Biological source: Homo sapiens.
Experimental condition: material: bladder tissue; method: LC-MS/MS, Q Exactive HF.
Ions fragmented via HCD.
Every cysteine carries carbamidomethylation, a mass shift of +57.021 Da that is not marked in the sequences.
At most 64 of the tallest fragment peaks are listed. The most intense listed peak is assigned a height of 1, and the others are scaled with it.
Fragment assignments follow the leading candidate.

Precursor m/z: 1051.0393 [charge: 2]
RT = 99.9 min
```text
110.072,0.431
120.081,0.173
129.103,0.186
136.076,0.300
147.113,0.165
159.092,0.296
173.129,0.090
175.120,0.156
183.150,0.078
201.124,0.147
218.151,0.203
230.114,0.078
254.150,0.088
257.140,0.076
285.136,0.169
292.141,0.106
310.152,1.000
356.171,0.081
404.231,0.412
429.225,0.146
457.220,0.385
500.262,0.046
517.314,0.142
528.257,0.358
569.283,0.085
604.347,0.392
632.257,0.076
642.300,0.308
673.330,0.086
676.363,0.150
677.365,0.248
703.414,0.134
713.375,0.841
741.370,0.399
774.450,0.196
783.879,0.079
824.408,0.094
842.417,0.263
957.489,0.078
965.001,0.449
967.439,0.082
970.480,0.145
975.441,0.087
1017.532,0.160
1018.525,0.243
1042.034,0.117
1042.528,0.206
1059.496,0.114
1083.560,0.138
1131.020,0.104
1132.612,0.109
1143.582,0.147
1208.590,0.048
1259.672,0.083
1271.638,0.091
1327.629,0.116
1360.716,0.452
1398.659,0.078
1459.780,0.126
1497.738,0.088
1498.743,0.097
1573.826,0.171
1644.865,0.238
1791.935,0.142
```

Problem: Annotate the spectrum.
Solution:
147.11,y1
218.15,y2
404.23,y3
517.31,y4
604.35,y5
703.41,y6
774.45,y7
1018.53,y9
1259.67,y11
1360.72,y12
1459.78,y13
1573.83,y14
1644.87,y15
1791.94,y16
965.00,y17²⁺
310.15,b3
457.22,b4
528.26,b5
642.30,b6
741.37,b7
842.42,b8
970.48,b9
1083.56,b10
1327.63,b12
1398.66,b13
1497.74,b14
129.10,y1-H2O
201.12,y2-NH3
292.14,b3-H2O
824.41,b8-H2O
783.88,b15-H2O²⁺
429.23,a4
500.26,a5
713.38,a7
1042.03,prec-H2O²⁺
1042.53,prec-NH3²⁺
230.11,int TQ
257.14,int HF-CO
285.14,int HF
356.17,int AHF
110.07,immonium H
120.08,immonium F
159.09,immonium W
1498.74,b14 isotope

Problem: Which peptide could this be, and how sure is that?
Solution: TAHFANVTQIEDAVSLWAK
Certainty: 99%

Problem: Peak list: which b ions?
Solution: b3, b4, b5, b6, b7, b8, b9, b10, b12, b13 and b14.

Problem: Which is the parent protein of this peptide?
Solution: Splicing factor 3A subunit 3 (SF3A3, Q12874), residues 443 to 461.